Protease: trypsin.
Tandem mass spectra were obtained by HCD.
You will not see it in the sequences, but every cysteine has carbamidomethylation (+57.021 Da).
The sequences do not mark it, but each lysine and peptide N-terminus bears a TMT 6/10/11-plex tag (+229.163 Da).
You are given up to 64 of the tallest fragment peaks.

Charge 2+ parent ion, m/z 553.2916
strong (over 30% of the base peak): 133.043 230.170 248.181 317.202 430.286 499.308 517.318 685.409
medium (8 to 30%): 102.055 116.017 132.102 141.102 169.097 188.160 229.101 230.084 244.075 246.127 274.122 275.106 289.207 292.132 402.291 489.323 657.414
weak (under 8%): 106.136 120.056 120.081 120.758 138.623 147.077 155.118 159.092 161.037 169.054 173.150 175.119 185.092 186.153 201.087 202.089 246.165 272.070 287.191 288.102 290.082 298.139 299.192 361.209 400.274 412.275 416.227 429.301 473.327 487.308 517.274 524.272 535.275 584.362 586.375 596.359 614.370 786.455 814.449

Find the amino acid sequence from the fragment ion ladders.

The precursor m/z of 553.2916 at charge 2+ translates to a neutral mass of 1104.569 Da.

The b ladder begins at 1.007 (a proton) and is read from the N-terminus:
b1 317.202: +316.195 = S with the terminal +229.16
b2 430.286: +113.084 = L/I
b3 517.318: +87.032 = S
b4 614.370: +97.052 = P
b5 685.409: +71.039 = A
b6 814.449: +129.040 = E
From the last b ion up to MH+ less water: 273.12 = perhaps C(+57.02) + L/I, or S + W (order unknown)

The steps fix SLSPAE[273.12 Da], where a mass stands for residues that they leave open. Any L could be I.

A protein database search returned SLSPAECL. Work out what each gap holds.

- C(cam)L: calculated 273.115, observed 273.12
Its calculated mass is 1104.569 Da, and the precursor gives 1104.569.

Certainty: confident
Annotation: 132.102 y1+, 292.132 y2+, 317.202 b1+, 430.286 b2+, 517.318 b3+, 614.370 b4+, 685.409 b5+, 814.449 b6+, 274.122 y2-H2O+, 412.275 b2-H2O+, 499.308 b3-H2O+, 596.359 b4-H2O+, 289.207 a1+, 402.291 a2+, 489.323 a3+, 586.375 a4+, 657.414 a5+, 786.455 a6+, 141.102 int. PA-CO, 169.097 int. PA, 185.092 int. SP, 201.087 int. AE, 272.070 int. EC-H2O, 290.082 int. EC, 298.139 int. PAE, 102.055 E immonium, 133.043 C(cam) immonium, 230.170 cleaved tag